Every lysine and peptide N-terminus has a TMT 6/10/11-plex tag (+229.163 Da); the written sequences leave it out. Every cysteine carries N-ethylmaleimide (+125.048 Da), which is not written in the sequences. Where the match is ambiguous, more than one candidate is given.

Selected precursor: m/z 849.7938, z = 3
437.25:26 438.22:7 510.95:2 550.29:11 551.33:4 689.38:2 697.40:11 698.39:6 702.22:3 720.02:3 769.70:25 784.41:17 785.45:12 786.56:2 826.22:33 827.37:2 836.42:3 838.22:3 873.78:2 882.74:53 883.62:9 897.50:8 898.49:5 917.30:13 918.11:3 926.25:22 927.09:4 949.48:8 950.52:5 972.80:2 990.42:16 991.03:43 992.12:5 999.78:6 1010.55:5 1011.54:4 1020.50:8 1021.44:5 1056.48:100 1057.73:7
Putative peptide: ATESAFIASTDDVLISFLPLAH
Conf.: high
Modified residues: only the fixed ones; Calculated monoisotopic mass: 2546.3471 Da; Precursor error: +4.9 ppm; Share of listed intensity explained: 77%; Bonds covered: 11 of 21; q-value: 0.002; Specificity: one end was not made by the enzyme; Order taken from the database: A1-A5, S9-D12, P19-H22
Peak assignments: {"y4": 437.25, "y5": 550.29, "y6": 697.40, "y7": 784.41, "y8": 897.50, "y9": 1010.55, "b5": 689.38, "b6": 836.42, "b7": 949.48, "b8": 1020.50, "b12++": 720.02, "b13++": 769.70, "b14++": 826.22, "b15++": 882.74, "b16++": 926.25, "b18++": 1056.48, "b17-H2O++": 990.42, "y4 isotope": 438.22, "y5 isotope": 551.33, "y6 isotope": 698.39, "y8 isotope": 898.49, "b7 isotope": 950.52, "y9 isotope": 1011.54, "b8 isotope": 1021.44}

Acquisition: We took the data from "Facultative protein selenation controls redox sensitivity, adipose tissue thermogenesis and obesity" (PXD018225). Sample species: Mus musculus. The proteins underwent trypsin digestion. The mass spectrometer used was LTQ Orbitrap Velos, with CID as the fragmentation method. Low-resolution MS/MS; allow 0.5 m/z on fragment masses.